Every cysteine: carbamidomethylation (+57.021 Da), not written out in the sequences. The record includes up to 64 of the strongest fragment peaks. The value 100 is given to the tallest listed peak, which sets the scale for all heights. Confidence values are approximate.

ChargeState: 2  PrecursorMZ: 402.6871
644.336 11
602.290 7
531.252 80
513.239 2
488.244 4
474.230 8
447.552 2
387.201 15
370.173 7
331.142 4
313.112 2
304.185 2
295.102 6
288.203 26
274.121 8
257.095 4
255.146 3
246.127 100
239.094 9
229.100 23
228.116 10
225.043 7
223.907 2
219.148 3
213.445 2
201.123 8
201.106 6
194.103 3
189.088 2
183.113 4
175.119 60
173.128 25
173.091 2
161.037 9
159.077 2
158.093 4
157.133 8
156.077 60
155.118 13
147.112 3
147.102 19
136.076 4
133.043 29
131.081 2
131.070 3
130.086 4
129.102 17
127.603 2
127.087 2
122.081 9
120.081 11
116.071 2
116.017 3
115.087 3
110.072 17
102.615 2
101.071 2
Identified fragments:
m/z 175.12: y1
m/z 387.20: y3
m/z 474.23: y4
m/z 531.25: y5
m/z 644.34: y6
m/z 274.12: b2
m/z 331.14: b3
m/z 158.09: y1-NH3
m/z 370.17: y3-NH3
m/z 513.24: y5-H2O
m/z 133.04: a1
m/z 246.13: a2
Plausible peptides: {"CLGSPDR": "very high, 99%"}
PTMs: only the fixed ones
Chemical formula: C31H53N11O12S
Calculated mass: 803.3596 Da
Error: +0.1 ppm
Intensity explained: 48%
Observed mass: 803.360 Da

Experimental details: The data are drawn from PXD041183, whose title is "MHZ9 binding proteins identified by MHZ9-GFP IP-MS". In terms of species, the sample is from Oryza sativa. Conditions of this sample: material: etiolated seedlings; treatment: ethylene; dose: 10 μL/L; time: 8 h ethylene, 2-day-old seedlings; extract: GFP-Trap immunoprecipitation. Cleaved with trypsin. The mass spectrometer used for acquisition was Q Exactive.